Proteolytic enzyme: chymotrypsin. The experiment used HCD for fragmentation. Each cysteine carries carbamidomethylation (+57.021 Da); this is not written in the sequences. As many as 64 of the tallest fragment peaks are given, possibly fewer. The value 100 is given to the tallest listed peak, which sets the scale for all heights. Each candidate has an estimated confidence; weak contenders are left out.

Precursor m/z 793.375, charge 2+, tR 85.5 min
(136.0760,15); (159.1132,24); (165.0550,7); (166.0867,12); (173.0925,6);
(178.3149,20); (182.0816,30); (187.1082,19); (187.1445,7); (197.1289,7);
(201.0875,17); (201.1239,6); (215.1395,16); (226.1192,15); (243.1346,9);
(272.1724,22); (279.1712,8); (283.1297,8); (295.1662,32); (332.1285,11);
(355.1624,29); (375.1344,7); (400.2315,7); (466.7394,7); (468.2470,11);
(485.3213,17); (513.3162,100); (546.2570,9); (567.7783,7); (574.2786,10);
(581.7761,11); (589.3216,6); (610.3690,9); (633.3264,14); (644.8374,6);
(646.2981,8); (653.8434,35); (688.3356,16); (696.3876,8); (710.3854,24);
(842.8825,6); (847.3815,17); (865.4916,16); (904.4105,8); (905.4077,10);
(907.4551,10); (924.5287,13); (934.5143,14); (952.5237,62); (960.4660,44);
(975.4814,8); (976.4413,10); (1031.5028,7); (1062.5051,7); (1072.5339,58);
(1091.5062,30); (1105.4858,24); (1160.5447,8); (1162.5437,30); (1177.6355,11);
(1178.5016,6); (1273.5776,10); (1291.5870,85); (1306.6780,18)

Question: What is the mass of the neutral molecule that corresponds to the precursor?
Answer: The neutral mass is 1584.735 Da, from (m/z − 1.00728) × 2.

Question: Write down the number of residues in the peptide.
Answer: The peptide has 14 residues.

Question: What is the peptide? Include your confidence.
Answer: SVSNSEKDIMAEIY, 0.99

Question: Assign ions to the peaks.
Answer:
- 1291.5870: b12
- 960.4660: b9
- 295.1662: y2
- 1162.5437: b11
- 182.0816: y1
- 1091.5062: b10
- 159.1132: a2
- 187.1082: b2
- 847.3815: b8
- 136.0760: imm. Y
- 332.1285: int MAE
- 581.7761: b11 2+
- 1273.5776: b12-H2O
- 546.2570: b10 2+
- 646.2981: b12 2+